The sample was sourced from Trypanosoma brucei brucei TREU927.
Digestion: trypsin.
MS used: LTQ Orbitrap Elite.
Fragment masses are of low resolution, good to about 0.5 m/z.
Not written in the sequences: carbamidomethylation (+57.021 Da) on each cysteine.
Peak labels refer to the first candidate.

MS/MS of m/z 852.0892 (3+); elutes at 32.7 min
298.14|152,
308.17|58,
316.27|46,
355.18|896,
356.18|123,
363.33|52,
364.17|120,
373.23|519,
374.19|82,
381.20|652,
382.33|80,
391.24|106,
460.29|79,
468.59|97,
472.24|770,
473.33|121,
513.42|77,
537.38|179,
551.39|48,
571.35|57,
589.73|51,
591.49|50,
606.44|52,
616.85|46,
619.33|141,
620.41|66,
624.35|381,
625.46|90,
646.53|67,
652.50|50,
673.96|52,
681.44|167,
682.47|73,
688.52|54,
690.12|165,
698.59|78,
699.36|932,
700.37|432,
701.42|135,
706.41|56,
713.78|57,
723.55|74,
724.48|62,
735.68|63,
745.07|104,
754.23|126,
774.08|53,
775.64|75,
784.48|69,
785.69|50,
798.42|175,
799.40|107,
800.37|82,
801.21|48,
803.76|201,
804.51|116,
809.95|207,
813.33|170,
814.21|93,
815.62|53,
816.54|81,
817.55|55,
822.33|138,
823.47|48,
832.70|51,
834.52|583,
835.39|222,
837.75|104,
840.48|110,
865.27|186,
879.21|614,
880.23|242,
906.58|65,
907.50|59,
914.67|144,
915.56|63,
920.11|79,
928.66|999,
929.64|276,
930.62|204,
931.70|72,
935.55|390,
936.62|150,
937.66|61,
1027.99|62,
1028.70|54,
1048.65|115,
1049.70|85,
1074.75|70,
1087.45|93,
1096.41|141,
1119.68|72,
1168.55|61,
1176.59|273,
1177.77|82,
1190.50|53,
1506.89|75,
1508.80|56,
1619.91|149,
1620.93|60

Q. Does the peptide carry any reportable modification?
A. Negative.

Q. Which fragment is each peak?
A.
364.17,y3
699.36,y6
798.42,y7
935.55,y8
1048.65,y9
1119.68,y10
1190.50,y11
646.53,y12++
690.12,y13++
813.33,y15++
551.39,b5
652.50,b6
815.62,b7
1176.59,b10
1506.89,b14
754.23,b14++
1619.91,b15
879.21,b16++
928.66,b17++
1096.41,b20++
673.96,b12-H2O++
745.07,b14-H2O++
803.76,b22+++ or y15-H2O++
700.37,y6 iso1
799.40,y7 iso1
936.62,y8 iso1
1049.70,y9 iso1
1177.77,b10 iso1
1620.93,b15 iso1

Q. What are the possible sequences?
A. LRAPLTYDMDSTAALHVPTHCGK (prob. 99%)

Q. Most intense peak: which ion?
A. The m/z 928.66 peak is b17++, meaning the first 17 residues (LRAPLTYDMDSTAALHV), charge 2+.